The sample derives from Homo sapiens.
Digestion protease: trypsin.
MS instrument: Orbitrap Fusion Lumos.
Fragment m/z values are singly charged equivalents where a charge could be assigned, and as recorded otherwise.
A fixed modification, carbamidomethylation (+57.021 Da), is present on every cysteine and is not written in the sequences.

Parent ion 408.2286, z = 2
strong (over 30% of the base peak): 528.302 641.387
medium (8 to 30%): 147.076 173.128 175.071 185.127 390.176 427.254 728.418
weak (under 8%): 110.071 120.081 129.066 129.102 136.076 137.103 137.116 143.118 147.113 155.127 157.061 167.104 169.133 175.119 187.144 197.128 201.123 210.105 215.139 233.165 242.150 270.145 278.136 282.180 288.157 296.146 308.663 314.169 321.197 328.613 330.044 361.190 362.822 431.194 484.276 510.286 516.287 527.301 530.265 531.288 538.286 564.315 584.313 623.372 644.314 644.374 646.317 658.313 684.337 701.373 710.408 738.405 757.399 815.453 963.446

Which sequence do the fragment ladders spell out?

Taking the precursor at m/z 408.2286 with its charge of 2+, we get a neutral mass of 814.443 Da.

y ladder as read from the C-terminus, with water plus a proton (19.018) as the base:
y1 185.127: +166.109 = R(+10.01)
y2 314.169: +129.042 = E
y3 427.254: +113.085 = L/I
y4 528.302: +101.048 = T
y5 641.387: +113.085 = L/I
y6 728.418: +87.031 = S
MH+ minus the last y ion: 87.03 = S

b-ion ladder, read starting at the N-terminus, from a single proton (1.007):
b2 175.071: +174.064 = a gap consistent with S + S
b3 288.157: +113.086 = L/I

This spectrum was matched to SSITLER[Label:13C(6)15N(4)], which has a computed mass of 814.442 Da. The masses do not tell L from I, so that choice is not read from the ladders.

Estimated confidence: 99%
Fragment ions: 528.302 y4 | 641.387 y5 | 427.254 y3 | 147.076 a2 | 175.071 b2 | 185.127 y1 | 728.418 y6 | 173.128 SI-CO internal | 197.128 IT-H2O internal | 815.453 p | 270.145 b3-H2O | 314.169 y2 | 215.139 IT internal | 187.144 IT-CO internal | 484.276 b5-H2O | 201.123 SI internal | 321.197 y5^2 | 510.286 y4-H2O | 288.157 b3 | 157.061 b2-H2O | 710.408 y6-H2O | 623.372 y5-H2O